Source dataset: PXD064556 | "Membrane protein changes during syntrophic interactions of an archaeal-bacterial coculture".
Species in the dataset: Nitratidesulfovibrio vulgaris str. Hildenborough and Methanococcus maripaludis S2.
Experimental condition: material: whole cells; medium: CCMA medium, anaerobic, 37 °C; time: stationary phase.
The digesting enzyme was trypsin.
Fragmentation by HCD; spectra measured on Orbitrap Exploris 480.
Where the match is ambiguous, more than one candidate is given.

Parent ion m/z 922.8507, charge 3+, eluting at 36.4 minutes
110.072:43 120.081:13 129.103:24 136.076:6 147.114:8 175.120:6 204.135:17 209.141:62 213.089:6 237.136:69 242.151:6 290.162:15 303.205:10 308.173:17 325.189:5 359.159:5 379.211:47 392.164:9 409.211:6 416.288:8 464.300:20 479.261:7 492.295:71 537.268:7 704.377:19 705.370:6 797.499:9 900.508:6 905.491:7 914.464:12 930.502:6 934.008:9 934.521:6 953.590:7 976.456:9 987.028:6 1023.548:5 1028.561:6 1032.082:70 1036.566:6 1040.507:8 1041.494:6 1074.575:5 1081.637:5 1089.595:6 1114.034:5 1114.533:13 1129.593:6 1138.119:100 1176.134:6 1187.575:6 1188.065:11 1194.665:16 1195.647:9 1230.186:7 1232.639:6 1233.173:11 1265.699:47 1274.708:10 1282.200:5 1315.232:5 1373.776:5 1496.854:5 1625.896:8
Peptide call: HVAALPDPVGAIETQWQRPNGLLVGK
Estimated probability: 99%
Modified residues: none | Formula: C125H200N36O35 | Monoisotopic mass: 2765.4977 Da | Error: +11.8 ppm | Explained intensity: 82% | Cleavages seen: 19 of 25 | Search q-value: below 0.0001 | Taxon: Nitratidesulfovibrio vulgaris | Neutral mass: 2765.530 Da
Identified fragments:
y21^2 1138.12
b5 492.30
y19^2 1032.08
b2 237.14
a2 209.14
y24^2 1265.70
b4 379.21
H immonium 110.07
y1-H2O 129.10
a5 464.30
b7 704.38
y2 204.14
b3 308.17
y22^2 1194.67
b3-H2O 290.16
y3 303.21
y17^2 934.01
y8 797.50
y14 1625.90
y4 416.29
y1 147.11
y23^2 1230.19
y16^2 905.49
internal PDPVGA 537.27
b10^2 479.26
y9 953.59
y21-NH3^2 1129.59
internal PDPV 409.21
internal VAA 242.15
b11 1028.56
b9 900.51
y20^2 1089.60
b22^2 1176.13
internal PD 213.09
y25^2 1315.23
internal ETQ 359.16
y10 1081.64
y19-NH3^2 1023.55
y13 1496.85
internal PVGA 325.19
b24^2 1282.20